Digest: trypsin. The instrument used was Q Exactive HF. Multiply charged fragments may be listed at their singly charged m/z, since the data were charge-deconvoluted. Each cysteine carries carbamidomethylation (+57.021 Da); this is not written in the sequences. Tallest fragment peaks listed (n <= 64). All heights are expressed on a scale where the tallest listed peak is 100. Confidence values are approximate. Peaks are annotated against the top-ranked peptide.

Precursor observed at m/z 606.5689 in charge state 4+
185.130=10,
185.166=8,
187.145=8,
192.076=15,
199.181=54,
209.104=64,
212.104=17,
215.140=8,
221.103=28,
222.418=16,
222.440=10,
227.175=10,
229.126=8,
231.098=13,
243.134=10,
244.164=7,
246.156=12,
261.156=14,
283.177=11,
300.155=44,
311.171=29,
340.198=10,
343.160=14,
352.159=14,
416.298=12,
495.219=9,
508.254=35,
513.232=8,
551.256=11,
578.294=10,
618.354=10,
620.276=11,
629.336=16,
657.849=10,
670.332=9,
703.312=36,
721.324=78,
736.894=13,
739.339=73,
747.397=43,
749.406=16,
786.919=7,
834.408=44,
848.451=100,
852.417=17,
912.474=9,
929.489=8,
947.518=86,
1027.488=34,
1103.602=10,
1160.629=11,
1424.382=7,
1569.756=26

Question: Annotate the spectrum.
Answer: 416.298 y3 +RLK; 618.354 y5 +SD; 747.397 y6 +E; 848.451 y7 +T; 947.518 y8 +V; 1103.602 y10 +GV; 1160.629 y11 +G; 629.336 y12^2 +P; 657.849 y13^2 +G; 736.894 y15^2 +GT; 209.104 b2 +AH; 551.256 b6; 739.339 b8 +ST; 852.417 b9 +I; 929.489 y8-H2O; 620.276 b7-H2O; 721.324 b8-H2O; 834.408 b9-H2O; 187.145 internal TI-CO; 212.104 internal GPG; 215.140 internal TI; 231.098 internal TE; 311.171 internal PGGV; 343.160 internal PSSA

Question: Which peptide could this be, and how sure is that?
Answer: AHPSSASTIVGTGPGGVVTESDRLK (confidence 99%)

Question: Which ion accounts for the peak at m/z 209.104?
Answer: The peak at m/z 209.104 belongs to b2, i.e. the first 2 residues (AH), charge 1+.

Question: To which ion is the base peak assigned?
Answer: You are looking at y7 at m/z 848.451, which corresponds to the last 7 residues (TESDRLK), charge 1+.

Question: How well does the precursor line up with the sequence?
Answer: m/z (calc) = 606.5686; error = +0.5 ppm.